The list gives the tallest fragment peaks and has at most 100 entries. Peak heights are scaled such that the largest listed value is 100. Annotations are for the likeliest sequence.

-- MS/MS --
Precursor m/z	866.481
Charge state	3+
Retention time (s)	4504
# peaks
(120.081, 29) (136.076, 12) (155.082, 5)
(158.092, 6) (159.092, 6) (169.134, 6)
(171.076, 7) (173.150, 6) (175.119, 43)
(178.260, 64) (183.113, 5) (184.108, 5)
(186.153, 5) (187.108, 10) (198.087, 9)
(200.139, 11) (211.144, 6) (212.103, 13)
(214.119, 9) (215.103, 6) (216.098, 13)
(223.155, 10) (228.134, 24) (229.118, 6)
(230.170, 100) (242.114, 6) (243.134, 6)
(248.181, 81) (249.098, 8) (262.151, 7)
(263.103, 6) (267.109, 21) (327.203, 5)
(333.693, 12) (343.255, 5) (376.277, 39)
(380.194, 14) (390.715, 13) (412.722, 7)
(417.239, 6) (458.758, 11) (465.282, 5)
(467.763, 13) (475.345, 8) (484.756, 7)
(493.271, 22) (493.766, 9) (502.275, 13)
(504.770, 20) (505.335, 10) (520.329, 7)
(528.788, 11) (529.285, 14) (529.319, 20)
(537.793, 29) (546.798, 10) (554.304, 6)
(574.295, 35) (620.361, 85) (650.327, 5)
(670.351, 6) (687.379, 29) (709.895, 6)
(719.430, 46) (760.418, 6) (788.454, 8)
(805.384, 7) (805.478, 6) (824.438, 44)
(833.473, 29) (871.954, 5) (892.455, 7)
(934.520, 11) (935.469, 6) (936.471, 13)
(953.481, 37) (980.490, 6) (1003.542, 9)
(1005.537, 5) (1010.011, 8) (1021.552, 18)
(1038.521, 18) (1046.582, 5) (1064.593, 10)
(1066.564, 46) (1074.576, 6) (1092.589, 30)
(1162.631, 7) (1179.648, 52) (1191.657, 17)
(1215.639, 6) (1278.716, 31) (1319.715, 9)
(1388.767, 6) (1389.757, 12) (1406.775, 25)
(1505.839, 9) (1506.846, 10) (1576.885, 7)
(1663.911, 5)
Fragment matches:
y1 175.119
y5 574.295
y6 687.379
y7 824.438
y7^2+ 412.722
y8 953.481
y9 1066.564
y10 1179.648
y11 1278.716
y12 1406.775
y13 1505.839
y14 1576.885
y15 1663.911
b2 505.335
b3 620.361
b4 719.430
b5 833.473
b5^2+ 417.239
b6 934.520
b6^2+ 467.763
b7 1021.552
b8 1092.589
b8^2+ 546.798
b9 1191.657
b10 1319.715
b11^2+ 709.895
y1-NH3 158.092
y6-NH3 670.351
y8-H2O 935.469
y10-NH3 1162.631
y12-H2O 1388.767
y12-NH3 1389.757
b6-H2O^2+ 458.758
b7-H2O 1003.542
b7-H2O^2+ 502.275
b8-H2O 1074.576
b8-H2O^2+ 537.793
a5 805.478
a8 1064.593
internal DV-CO 187.108
internal NT-H2O 198.087
internal VQ-CO 200.139
internal VN 214.119
internal DV 215.103
internal NT 216.098
internal VQ 228.134
internal LD 229.118
internal IE 243.134
internal EH-H2O 249.098
internal FD 263.103
internal EH 267.109
internal VQV 327.203
internal IEH 380.194
immonium F 120.081
whole tag 230.170
y13 isotope 1506.846
Hits:
1. K(tmt)FDVNTSAVQVLIEHIGNLDR 98%
Elemental formula: C112[13C]4H190N31[15N]O35 | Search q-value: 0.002 | Observed mass: 2596.421 Da

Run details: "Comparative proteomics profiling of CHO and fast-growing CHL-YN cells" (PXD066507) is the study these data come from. The biological material was derived from Cricetulus griseus. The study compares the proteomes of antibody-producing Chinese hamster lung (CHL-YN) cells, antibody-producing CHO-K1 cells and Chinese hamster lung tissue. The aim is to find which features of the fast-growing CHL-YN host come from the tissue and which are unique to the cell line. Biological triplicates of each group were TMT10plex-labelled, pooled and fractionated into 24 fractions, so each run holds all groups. Conditions of this sample: tmt channels: CHO-K1-IgG cells, CHL-YN-IgG cells, lung tissue (triplicates); fraction: 12. Enzyme used for proteolysis: trypsin. Fragmentation by HCD; spectra measured on Orbitrap Fusion Lumos.